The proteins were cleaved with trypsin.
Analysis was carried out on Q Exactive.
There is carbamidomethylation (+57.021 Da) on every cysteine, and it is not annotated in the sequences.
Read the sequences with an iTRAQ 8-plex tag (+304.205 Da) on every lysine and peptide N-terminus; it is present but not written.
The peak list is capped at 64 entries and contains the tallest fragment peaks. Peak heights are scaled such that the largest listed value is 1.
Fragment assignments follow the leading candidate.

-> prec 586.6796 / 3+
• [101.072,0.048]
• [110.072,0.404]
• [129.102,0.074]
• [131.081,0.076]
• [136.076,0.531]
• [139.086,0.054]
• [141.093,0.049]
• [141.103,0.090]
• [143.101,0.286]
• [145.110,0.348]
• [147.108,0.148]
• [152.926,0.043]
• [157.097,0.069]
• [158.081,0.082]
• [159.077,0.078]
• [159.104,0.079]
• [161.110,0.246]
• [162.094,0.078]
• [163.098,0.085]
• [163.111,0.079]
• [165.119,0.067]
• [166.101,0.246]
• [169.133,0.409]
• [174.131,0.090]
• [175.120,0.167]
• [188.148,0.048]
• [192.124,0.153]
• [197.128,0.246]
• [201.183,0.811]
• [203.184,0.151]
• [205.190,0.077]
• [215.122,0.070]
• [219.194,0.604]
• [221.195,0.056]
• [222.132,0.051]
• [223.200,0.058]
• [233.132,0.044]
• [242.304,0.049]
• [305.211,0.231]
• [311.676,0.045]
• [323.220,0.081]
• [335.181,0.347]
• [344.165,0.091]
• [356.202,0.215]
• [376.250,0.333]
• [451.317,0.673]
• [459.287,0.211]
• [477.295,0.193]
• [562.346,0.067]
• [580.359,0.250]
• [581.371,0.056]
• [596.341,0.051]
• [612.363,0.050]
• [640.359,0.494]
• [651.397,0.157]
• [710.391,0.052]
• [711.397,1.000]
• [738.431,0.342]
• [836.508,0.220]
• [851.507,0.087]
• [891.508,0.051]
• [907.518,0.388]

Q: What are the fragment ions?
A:
* 451.317 = y1
* 580.359 = y2
* 651.397 = y3
* 738.431 = y4
* 851.507 = y5
* 376.250 = b1
* 477.295 = b2
* 640.359 = b3
* 711.397 = b4
* 907.518 = b6
* 562.346 = y2-H2O
* 459.287 = b2-H2O
* 612.363 = a3
* 136.076 = immonium Y
* 305.211 = intact tag

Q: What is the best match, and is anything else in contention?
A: ATYAPVISAEK
Assignment confidence: 0.99
Close rivals: nothing close

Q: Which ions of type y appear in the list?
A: y1, y2, y3, y4 and y5.

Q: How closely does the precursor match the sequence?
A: Calculated m/z 586.6801 implies an error of -0.8 ppm.